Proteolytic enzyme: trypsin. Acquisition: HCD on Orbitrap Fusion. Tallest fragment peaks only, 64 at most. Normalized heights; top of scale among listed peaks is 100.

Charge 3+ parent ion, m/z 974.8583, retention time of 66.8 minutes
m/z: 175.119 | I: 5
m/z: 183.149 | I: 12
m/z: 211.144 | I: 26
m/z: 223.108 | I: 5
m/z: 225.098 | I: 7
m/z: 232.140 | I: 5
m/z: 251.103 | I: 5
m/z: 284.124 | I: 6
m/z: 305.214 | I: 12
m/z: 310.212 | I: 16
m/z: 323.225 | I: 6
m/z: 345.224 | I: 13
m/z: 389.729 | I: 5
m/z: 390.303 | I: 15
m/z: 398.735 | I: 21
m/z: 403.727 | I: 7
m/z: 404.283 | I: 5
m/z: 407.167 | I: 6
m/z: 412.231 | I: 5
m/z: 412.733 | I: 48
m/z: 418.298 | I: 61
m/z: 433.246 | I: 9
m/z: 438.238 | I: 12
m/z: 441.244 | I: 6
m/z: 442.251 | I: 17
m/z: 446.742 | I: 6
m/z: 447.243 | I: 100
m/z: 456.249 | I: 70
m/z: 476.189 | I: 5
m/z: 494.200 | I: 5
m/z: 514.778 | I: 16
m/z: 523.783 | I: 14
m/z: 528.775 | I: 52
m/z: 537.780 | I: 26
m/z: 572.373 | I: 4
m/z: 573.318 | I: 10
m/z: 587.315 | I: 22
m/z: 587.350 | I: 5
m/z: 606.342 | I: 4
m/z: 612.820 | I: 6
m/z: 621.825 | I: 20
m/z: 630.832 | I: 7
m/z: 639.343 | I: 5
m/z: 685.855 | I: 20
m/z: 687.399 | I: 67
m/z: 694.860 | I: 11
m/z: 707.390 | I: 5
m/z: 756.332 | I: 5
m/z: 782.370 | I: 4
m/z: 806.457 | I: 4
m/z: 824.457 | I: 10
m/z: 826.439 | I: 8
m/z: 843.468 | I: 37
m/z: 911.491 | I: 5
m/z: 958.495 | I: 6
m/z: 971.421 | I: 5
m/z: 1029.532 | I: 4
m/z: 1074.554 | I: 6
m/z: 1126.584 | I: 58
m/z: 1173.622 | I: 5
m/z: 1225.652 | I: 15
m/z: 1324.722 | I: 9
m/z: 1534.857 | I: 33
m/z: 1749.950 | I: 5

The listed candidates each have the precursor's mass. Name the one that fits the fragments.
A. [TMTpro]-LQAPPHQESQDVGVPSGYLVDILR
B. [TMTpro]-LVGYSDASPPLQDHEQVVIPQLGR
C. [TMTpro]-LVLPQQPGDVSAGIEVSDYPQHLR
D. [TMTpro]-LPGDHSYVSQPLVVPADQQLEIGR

Option D, [TMTpro]-LPGDHSYVSQPLVVPADQQLEIGR. Count of matched b and y ions: 2 for A, 5 for B, 2 for C and 25 for D.

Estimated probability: 99%
Assignments: y(1) at 175.119, internal PL-CO at 183.149, internal PL at 211.144, internal SY-CO at 223.108, internal HS at 225.098, y(2) at 232.140, internal SY at 251.103, internal PAD at 284.124, intact tag at 305.214, internal PLV at 310.212, y(3) at 345.224, a(1) at 390.303, b(5)-H2O++ at 403.727, internal PGDH at 407.167, b(5)++ at 412.733, b(1) at 418.298, b(6)-H2O++ at 447.243, b(6)++ at 456.249, internal PGDHS at 494.200, b(7)-H2O++ at 528.775, b(7)++ at 537.780, b(3) at 572.373, b(8)++ at 587.315, y(5) at 587.350, b(9)-H2O++ at 621.825, b(9)++ at 630.832, b(10)-H2O++ at 685.855, b(4) at 687.399, b(10)++ at 694.860, b(5) at 824.457, y(7)-NH3 at 826.439, y(7) at 843.468, b(6) at 911.491, y(8) at 958.495, y(9) at 1029.532, b(7) at 1074.554, y(10) at 1126.584, b(8) at 1173.622, y(11) at 1225.652, y(12) at 1324.722, y(14) at 1534.857, y(16) at 1749.950